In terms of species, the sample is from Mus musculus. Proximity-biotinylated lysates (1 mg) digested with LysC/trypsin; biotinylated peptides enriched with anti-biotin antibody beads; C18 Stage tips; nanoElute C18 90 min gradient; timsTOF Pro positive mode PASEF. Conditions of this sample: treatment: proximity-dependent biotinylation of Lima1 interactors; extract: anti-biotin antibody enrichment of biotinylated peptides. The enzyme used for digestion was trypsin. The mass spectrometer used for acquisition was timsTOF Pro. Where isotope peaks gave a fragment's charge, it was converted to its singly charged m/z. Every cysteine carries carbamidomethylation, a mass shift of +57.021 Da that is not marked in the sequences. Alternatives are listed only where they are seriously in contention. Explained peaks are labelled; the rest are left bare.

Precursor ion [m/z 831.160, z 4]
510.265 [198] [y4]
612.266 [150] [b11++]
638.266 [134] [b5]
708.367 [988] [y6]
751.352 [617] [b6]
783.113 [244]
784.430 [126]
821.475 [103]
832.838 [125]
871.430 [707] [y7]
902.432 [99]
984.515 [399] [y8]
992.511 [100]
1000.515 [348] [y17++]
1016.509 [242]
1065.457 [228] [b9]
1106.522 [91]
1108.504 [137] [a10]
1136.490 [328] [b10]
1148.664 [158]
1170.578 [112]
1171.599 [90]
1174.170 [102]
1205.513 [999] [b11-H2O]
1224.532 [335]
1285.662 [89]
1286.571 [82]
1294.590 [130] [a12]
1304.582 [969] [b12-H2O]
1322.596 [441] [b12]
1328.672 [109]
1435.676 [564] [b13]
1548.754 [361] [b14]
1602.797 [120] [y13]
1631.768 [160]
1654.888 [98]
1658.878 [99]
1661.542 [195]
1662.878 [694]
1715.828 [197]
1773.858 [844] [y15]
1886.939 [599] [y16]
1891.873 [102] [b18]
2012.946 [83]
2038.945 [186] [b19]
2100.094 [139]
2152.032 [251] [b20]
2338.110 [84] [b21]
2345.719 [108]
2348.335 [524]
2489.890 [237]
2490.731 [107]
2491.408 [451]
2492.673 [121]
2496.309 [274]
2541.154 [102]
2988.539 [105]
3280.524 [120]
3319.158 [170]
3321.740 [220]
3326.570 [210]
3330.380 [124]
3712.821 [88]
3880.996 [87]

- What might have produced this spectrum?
  THFHDLPCGASVILGNN[+0.9840]GFIWIYPTPEHK (confidence 90%)

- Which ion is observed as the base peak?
  The identity of the m/z 1205.513 peak is b11-H2O: the first 11 residues (THFHDLPCGAS), charge 1+ after loss of water.